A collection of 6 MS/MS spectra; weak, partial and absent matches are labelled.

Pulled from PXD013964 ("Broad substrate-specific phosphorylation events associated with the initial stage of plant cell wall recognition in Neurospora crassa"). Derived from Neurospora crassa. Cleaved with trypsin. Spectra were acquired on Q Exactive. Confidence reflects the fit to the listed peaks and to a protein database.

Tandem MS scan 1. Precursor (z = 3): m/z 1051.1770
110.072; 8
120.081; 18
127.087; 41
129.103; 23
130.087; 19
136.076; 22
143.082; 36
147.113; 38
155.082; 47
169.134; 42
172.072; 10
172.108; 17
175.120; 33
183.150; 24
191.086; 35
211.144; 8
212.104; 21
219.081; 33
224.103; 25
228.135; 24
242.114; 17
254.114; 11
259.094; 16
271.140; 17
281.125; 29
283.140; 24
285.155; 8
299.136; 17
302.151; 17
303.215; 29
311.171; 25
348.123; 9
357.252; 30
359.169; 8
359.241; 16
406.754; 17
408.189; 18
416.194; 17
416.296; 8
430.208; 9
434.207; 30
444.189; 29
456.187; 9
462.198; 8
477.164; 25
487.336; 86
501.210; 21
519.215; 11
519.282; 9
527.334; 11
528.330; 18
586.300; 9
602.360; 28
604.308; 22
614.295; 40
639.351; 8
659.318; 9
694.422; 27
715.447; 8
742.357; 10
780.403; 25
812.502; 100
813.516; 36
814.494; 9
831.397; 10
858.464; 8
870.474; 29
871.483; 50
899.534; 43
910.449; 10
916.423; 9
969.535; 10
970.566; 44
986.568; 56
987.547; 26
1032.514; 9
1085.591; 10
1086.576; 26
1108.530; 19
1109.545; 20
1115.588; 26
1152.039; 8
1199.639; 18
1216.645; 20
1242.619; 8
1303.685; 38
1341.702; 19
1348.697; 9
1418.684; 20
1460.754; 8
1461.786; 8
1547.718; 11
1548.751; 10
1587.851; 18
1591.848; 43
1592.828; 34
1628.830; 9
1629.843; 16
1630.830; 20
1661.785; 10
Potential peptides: {"GPGSYGIGASSPFGGPVNEDSTESSPLDAIRK isolated at M+2": "firm"}
Intensity explained: 51% | Order not fixed by the main ion series: G1-P2, I7-S10, P12-V17, N18-E19
Peak identities: 147.113 y1+, 303.215 y2+, 416.296 y3+, 487.336 y4+, 602.360 y5+, 715.447 y6+, 812.502 y7+, 406.754 y7++, 899.534 y8+, 986.568 y9+, 1115.588 y10+, 1216.645 y11+, 1303.685 y12+, 1418.684 y13+, 1661.785 y15+, 831.397 y15++, 1108.530 y21++, 1152.039 y22++, 155.082 b2+, 212.104 b3+, 299.136 b4+, 462.198 b5+, 519.215 b6+, 129.103 y1-H2O+, 130.087 y1-NH3+, 969.535 y9-NH3+, 1199.639 y11-NH3+, 281.125 b4-H2O+, 444.189 b5-H2O+, 501.210 b6-H2O+, 614.295 b7-H2O+, 742.357 b9-H2O+, 916.423 b11-H2O+, 127.087 a2+, 271.140 a4+, 183.150 internal-PL-CO, 211.144 internal-PL, 224.103 internal-PGS-H2O, 228.135 internal-GIG, 242.114 internal-PGS, 302.151 internal-PFG, 311.171 internal-PVN, 359.169 internal-PFGG, 120.081 immonium F, 136.076 immonium Y

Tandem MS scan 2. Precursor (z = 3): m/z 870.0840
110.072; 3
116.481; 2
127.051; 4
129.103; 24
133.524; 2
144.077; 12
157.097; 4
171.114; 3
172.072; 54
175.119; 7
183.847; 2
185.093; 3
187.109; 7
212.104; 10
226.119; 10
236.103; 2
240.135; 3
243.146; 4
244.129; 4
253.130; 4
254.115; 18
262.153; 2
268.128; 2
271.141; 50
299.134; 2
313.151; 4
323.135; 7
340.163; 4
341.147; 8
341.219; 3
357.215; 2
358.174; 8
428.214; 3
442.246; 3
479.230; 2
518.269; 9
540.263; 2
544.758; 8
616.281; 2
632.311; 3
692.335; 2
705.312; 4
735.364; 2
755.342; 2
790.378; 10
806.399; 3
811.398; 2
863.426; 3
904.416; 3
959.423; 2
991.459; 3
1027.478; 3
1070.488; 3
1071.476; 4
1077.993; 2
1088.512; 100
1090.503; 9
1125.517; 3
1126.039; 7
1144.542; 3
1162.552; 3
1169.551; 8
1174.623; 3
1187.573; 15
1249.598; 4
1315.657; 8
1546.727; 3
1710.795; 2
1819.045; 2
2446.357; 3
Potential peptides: {"NGVSPTTGAN(deam)YTEKVPSNGTNGAQSR": "good"}
Intensity explained: 78% | Order not fixed by the main ion series: N1-G2, P5-E13, G19-T20, G22-Q24
Peak identities: 175.119 y1+, 262.153 y2+, 518.269 y5+, 632.311 y6+, 790.378 y8+, 904.416 y9+, 991.459 y10+, 1088.512 y11+, 544.758 y11++, 1187.573 y12+, 1315.657 y13+, 1126.039 y22++, 1169.551 y23++, 172.072 b2+, 271.141 b3+, 358.174 b4+, 1070.488 y11-H2O+, 1071.476 y11-NH3+, 253.130 b3-H2O+, 254.115 b3-NH3+, 340.163 b4-H2O+, 341.147 b4-NH3+, 144.077 a2+, 243.146 a3+, 129.103 internal-GV-CO, 157.097 internal-GV, 185.093 internal-SP, 187.109 internal-VS, 226.119 internal-GVS-H2O, 244.129 internal-GVS, 299.134 internal-PSN, 357.215 internal-EKV, 428.214 internal-PTTGA

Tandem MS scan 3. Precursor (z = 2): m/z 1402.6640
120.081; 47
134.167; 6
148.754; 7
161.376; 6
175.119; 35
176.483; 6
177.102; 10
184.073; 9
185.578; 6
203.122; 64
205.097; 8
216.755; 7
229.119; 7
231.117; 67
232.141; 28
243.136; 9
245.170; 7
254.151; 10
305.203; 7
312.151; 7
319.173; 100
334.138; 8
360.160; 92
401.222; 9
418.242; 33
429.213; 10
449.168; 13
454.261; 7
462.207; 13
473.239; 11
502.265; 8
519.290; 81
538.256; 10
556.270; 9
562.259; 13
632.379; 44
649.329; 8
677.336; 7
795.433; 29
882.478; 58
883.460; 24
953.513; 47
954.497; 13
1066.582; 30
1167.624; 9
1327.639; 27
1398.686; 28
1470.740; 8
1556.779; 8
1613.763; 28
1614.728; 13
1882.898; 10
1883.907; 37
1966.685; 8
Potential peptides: {"MVELGFEDPATGSAAC(cam)TLASYLTVSGR isolated at M+1": "firm"}
Intensity explained: 82% | Order not fixed by the main ion series: M1-V2, G5-F6, E7-D8, P9-T11, S13-A14, A15-C16
Peak identities: 175.119 y1+, 232.141 y2+, 319.173 y3+, 418.242 y4+, 519.290 y5+, 632.379 y6+, 795.433 y7+, 882.478 y8+, 953.513 y9+, 1066.582 y10+, 1167.624 y11+, 1398.686 y13+, 1556.779 y15+, 1613.763 y16+, 1882.898 y19+, 231.117 b2+, 360.160 b3+, 473.239 b4+, 677.336 b6+, 401.222 y4-NH3+, 502.265 y5-NH3+, 1327.639 y26-H2O++, 203.122 a2+, 177.102 internal-GF-CO, 205.097 internal-GF, 229.119 internal-VE, 243.136 internal-EL, 334.138 internal-GFE, 449.168 internal-GFED, 120.081 immonium F, 1883.907 y19+ 13C

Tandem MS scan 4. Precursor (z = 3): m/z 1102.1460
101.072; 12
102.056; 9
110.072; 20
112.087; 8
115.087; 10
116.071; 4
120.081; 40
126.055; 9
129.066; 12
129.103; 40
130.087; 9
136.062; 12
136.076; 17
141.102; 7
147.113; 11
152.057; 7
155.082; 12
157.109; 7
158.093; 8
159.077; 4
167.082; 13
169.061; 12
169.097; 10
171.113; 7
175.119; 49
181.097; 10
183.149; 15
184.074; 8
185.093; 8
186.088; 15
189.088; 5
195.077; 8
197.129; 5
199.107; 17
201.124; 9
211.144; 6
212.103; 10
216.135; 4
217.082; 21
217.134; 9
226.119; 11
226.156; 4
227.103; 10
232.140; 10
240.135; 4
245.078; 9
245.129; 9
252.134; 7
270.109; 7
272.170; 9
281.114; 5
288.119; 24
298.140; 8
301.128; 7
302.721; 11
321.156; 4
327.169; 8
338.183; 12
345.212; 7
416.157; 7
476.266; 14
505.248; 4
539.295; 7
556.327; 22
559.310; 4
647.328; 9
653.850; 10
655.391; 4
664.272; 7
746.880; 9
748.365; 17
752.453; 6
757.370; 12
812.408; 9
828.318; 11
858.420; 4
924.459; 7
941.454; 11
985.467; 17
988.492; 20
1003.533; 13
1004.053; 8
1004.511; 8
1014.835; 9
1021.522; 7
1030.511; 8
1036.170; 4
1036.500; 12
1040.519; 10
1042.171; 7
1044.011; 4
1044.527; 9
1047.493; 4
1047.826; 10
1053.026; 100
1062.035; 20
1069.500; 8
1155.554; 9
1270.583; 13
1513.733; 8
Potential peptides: {"SEAIASSRNS(ph)PLSM(ox)LS(ph)PKDDVETNFAFGR isolated at M+2": "tentative", "SEAIAS(ph)SRNSPLSM(ox)LS(ph)PKDDVETNFAFGR isolated at M+2": "speculative", "SEAIASSRNS(ph)PLS(ph)M(ox)LSPKDDVETNFAFGR isolated at M+2": "speculative", "SEAIASS(ph)RNSPLSM(ox)LS(ph)PKDDVETNFAFGR isolated at M+2": "speculative"}
Localization is not certain.
Peak identities (top candidate): 175.119 y1+, 232.140 y2+, 812.408 y7+, 941.454 y8+, 1040.519 y9+, 1155.554 y10+, 1270.583 y11+, 748.365 y13++, 217.082 b2+, 288.119 b3+, 157.109 y1-H2O+, 158.093 y1-NH3+, 270.109 b3-H2O+, 985.467 b10-H3PO4+, 189.088 a2+, 102.056 immonium E, 112.087 immonium R-NH3, 120.081 immonium F

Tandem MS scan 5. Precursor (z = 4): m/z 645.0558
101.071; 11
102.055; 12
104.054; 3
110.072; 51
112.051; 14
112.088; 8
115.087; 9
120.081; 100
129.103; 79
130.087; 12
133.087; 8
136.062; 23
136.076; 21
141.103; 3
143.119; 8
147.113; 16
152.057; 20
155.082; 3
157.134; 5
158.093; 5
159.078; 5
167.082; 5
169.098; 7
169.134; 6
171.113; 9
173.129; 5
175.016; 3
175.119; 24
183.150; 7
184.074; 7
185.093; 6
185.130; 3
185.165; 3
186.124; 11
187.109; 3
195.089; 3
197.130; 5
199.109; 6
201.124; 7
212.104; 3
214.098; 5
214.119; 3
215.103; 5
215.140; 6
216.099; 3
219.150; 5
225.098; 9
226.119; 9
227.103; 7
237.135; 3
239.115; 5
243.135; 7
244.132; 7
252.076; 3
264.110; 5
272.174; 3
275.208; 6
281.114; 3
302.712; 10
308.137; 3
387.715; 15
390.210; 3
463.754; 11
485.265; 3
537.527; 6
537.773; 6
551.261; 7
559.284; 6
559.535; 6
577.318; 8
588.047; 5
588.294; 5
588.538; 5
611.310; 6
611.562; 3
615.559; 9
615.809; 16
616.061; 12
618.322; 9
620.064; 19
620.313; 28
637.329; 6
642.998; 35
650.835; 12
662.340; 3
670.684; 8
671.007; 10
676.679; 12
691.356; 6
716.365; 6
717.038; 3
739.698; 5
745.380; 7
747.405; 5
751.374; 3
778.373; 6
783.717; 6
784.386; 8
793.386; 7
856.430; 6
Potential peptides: {"KDS(ph)HTPTSANRPGLGSDRVEQSR isolated at M+2": "tentative", "KDSHT(ph)PTSANRPGLGSDRVEQSR isolated at M+2": "speculative"}
Localization is not certain.
Peak identities (top candidate): 175.119 y1+, 390.210 y3+, 618.322 y5+, 387.715 y6++, 650.835 y12++, 642.998 y18+++, 676.679 y19+++, 244.132 b2+, 158.093 y1-NH3+, 856.430 y16-NH3++, 226.119 b2-H2O+, 227.103 b2-NH3+, 551.261 b5-H3PO4+, 751.374 b15-H3PO4++, 620.064 parent-H3PO4++++, 101.071 immonium Q, 102.055 immonium E, 110.072 immonium H, 112.088 immonium R-NH3, 620.313 parent-H3PO4++++ 13C

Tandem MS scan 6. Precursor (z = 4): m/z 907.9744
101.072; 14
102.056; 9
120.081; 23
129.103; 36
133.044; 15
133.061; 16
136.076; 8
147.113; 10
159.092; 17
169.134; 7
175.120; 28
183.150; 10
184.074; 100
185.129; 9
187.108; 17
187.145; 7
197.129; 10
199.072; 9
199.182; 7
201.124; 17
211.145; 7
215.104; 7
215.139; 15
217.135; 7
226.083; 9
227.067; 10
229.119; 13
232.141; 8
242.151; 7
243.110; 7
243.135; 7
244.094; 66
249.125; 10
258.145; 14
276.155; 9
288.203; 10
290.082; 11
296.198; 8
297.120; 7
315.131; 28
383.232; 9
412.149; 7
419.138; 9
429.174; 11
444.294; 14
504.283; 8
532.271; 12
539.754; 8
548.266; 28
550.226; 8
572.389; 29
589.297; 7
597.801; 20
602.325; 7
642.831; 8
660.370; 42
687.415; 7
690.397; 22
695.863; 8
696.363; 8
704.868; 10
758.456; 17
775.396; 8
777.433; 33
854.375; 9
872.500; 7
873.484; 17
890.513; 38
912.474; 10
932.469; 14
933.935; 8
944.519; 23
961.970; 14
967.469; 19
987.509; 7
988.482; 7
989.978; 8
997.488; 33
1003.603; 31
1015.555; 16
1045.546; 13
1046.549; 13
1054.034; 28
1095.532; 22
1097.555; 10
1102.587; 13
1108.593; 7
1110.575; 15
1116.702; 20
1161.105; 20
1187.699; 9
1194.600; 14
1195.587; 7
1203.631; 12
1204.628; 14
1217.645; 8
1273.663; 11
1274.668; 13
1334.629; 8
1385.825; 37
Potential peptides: {"DVM(ox)QNHLLQVLTLLAMERPISFSAEDIRDEK isolated at M+1": "good"}
Intensity explained: 31% | Order not fixed by the main ion series: D1-V2, M3-L7, M16-E25, I27-D29
Peak identities: 147.113 y1+, 276.155 y2+, 660.370 y5+, 775.396 y6+, 961.970 y16++, 997.488 y17++, 1054.034 y18++, 1110.575 y19++, 1161.105 y20++, 1217.645 y21++, 215.104 b2+, 854.375 b7+, 967.469 b8+, 1095.532 b9+, 548.266 b9++, 1194.600 b10+, 597.801 b10++, 704.868 b12++, 129.103 y1-H2O+, 258.145 y2-H2O+, 988.482 y17-H2O++, 539.754 b9-NH3++, 589.297 b10-NH3++, 695.863 b12-H2O++, 696.363 b12-NH3++, 1274.668 b22-H2O++, 187.108 a2+, 101.072 immonium Q, 102.056 immonium E, 120.081 immonium F